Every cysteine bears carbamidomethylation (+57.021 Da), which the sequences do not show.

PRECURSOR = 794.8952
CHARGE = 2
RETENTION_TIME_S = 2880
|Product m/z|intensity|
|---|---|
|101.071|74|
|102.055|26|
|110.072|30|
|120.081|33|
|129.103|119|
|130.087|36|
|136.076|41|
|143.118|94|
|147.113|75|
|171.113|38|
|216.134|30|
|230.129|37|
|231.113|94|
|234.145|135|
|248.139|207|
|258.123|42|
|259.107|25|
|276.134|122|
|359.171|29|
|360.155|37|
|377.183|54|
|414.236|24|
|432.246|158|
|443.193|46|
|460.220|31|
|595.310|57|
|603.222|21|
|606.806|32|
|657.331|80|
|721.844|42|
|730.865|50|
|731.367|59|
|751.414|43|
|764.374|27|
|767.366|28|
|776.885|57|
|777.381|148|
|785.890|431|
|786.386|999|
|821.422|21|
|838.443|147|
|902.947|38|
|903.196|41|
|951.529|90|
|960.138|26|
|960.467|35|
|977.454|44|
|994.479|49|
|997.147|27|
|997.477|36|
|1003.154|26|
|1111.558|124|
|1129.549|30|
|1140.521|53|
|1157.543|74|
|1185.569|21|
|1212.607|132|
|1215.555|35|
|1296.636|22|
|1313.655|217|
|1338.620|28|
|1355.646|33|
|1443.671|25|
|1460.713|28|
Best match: QFTTCLSRYPTSK - 0.99
PTMs: only the fixed ones
Monoisotopic mass: 1587.7715 Da
Precursor error: +2.7 ppm
Share of listed intensity explained: 81%
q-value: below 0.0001
Measured neutral mass: 1587.776 Da
Residues the ladder does not order: P10-T11
Fragment assignments: a1 = 101.071, immonium F = 120.081, y1-H2O = 129.103, y1-NH3 = 130.087, immonium Y = 136.076, y1 = 147.113, y2-H2O = 216.134, y2 = 234.145, a2 = 248.139, b2-H2O = 258.123, b2-NH3 = 259.107, b2 = 276.134, b3-H2O = 359.171, b3-NH3 = 360.155, b3 = 377.183, y4-H2O = 414.236, y4 = 432.246, b4-H2O = 460.220, y5 = 595.310, y10^2 = 606.806, y11^2 = 657.331, b12^2 = 721.844, y12^2 = 730.865, y12^2+i = 731.367, y6 = 751.414, p-H2O^2 = 785.890, p-NH3^2 = 786.386, y7-NH3 = 821.422, y7 = 838.443, y8 = 951.529, b8-NH3 = 977.454, b8 = 994.479, y9 = 1111.558, a9 = 1129.549, b9-NH3 = 1140.521, b9 = 1157.543, y10 = 1212.607, y11-NH3 = 1296.636, y11 = 1313.655, b11-NH3 = 1338.620, b11 = 1355.646, y12 = 1460.713

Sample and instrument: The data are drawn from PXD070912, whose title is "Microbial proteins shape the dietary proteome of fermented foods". Recorded for this sample: material: tempeh; extract: SDS lysate, S-Trap tryptic peptides. Protease: trypsin. Tandem mass spectra were obtained on Orbitrap Exploris 480 by means of HCD fragmentation.